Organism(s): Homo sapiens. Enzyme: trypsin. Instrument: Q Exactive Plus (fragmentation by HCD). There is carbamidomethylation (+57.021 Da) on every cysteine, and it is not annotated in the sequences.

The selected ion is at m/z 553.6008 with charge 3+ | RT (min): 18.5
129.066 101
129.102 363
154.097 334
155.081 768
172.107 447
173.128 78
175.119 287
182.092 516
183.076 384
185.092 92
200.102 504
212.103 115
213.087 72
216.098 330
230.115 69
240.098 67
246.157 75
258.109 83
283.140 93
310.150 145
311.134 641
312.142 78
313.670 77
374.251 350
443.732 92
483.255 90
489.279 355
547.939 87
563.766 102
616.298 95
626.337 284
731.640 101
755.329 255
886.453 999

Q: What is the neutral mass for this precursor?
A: 1657.781 Da, from (m/z − 1.00728) × 3.

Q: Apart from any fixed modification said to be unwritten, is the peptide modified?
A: No, there is none to report.

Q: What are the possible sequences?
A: QAQTSQEPYHDKAR
Certainty: 0.99
Alternatives: -

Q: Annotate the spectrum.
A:
* 172.107 = a2
* 175.119 = y1
* 182.092 = b2-H2O
* 183.076 = b2-NH3
* 200.102 = b2
* 212.103 = int. QT-H2O
* 216.098 = int. SQ
* 230.115 = int. QT
* 240.098 = int. QE-H2O
* 246.157 = y2
* 258.109 = int. QE
* 310.150 = b3-H2O
* 311.134 = b3-NH3
* 313.670 = y5++
* 374.251 = y3
* 443.732 = y7++
* 489.279 = y4
* 563.766 = y9-NH3++
* 626.337 = y5
* 755.329 = b7-H2O
* 886.453 = y7

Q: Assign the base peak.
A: m/z 886.453 is y7: the last 7 residues (PYHDKAR), charge 1+.

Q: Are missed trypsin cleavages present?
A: 1, after K12.